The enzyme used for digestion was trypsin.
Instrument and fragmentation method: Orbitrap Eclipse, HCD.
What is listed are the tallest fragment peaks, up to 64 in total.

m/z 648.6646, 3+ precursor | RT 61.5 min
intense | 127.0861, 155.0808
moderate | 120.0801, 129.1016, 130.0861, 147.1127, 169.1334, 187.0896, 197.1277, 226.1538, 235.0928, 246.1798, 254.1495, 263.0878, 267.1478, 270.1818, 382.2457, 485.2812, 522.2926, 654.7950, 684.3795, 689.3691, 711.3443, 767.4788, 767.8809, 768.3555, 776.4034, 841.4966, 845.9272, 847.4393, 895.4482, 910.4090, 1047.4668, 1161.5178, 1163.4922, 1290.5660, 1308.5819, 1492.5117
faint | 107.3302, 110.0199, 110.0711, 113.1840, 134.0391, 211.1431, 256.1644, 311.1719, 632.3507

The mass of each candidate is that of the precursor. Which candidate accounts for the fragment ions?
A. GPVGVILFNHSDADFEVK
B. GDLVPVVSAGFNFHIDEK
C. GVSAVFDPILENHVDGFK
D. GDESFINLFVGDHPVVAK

A (GPVGVILFNHSDADFEVK).

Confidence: very strong, 99%
Fragment assignments: 110.0711 (immonium H); 120.0801 (immonium F); 127.0861 (a2); 129.1016 (y1-18); 130.0861 (y1-17); 147.1127 (y1); 155.0808 (b2); 169.1334 (int PV-28); 197.1277 (int PV); 226.1538 (a3); 246.1798 (y2); 254.1495 (b3); 256.1644 (int VGV); 270.1818 (int GVI); 311.1719 (b4); 522.2926 (y4); 654.7950 (y11^2); 711.3443 (y12^2); 767.8809 (y13^2); 845.9272 (y15^2); 895.4482 (y16^2); 910.4090 (y8); 1047.4668 (y9); 1161.5178 (y10); 1290.5660 (y11-18); 1308.5819 (y11)